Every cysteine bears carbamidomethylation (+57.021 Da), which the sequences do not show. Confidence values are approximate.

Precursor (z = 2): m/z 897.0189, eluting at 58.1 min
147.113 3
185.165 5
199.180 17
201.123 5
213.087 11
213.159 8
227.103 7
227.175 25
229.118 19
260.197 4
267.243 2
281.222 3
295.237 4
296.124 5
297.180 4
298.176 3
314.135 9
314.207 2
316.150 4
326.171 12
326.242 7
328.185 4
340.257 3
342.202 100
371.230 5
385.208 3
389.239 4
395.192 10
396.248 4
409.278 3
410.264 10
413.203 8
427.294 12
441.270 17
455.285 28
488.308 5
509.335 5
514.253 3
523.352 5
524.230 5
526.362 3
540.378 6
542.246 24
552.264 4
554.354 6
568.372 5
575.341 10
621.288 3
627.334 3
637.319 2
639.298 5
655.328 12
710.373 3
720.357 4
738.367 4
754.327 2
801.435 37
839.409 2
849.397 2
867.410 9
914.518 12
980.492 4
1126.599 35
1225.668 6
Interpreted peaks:
y1+	147.113
y2+	260.197
y3+	389.239
y4+	488.308
y5+	575.341
y7+	801.435
y8+	914.518
y10+	1126.599
y11+	1225.668
b2+	227.175
b3+	342.202
b4+	455.285
b5+	568.372
y3-H2O+	371.230
a2+	199.180
a3+	314.207
a4+	427.294
a5+	540.378
internal LV-CO	185.165
internal LD-CO	201.123
internal PD	213.087
internal LV	213.159
internal PE	227.103
internal LD	229.118
internal PES-H2O	296.124
internal PES	314.135
internal ESV	316.150
internal PDI	326.171
internal LLV	326.242
internal PESV	413.203
internal DLLV	441.270
internal PESVE	542.246
internal PDIPE	552.264
internal PDIPES	639.298
internal PESVEI	655.328
Likeliest peptide: LLDLLVPDIPESVEIK
Estimated probability: 99%
Mods: none
Monoisotopic mass: 1792.0234 Da
Cleavages seen: 12 of 15
Observed mass: 1792.023 Da
Order not shown by the fragments: P7-D8, P10-E11

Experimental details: Sample conditions: run type: standard. Tandem mass spectra were obtained by HCD. Source: synthetic peptides.